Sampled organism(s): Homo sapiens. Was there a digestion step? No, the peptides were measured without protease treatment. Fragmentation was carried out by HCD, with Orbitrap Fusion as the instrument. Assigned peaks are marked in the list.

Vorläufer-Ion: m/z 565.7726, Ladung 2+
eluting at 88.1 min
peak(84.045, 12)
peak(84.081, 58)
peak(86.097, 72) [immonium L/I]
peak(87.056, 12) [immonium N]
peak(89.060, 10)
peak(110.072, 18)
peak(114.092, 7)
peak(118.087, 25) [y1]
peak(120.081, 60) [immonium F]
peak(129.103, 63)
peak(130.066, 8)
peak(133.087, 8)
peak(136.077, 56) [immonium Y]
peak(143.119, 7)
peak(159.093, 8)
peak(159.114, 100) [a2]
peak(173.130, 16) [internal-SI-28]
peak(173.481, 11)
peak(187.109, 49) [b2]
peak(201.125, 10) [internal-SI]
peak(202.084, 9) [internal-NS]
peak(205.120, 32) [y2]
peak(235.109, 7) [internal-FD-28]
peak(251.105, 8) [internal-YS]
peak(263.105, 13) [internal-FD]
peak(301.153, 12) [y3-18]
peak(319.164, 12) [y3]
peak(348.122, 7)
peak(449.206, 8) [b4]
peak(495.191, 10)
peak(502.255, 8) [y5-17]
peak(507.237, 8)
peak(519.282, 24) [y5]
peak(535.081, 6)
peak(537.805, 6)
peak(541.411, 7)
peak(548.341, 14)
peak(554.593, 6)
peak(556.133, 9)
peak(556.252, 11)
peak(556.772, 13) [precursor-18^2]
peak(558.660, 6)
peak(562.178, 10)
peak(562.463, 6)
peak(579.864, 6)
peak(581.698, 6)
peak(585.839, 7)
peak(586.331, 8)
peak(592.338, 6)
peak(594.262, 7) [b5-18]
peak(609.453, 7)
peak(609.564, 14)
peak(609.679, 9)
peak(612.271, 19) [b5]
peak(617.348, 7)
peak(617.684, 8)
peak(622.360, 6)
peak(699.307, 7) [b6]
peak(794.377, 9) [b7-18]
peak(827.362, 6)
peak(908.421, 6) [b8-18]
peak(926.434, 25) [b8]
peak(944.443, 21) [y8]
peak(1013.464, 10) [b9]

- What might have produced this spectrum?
  SVFDYSINSV 99%

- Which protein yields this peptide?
  Nucleolar protein 11 (NOL11, Q9H8H0), residues 525 to 534.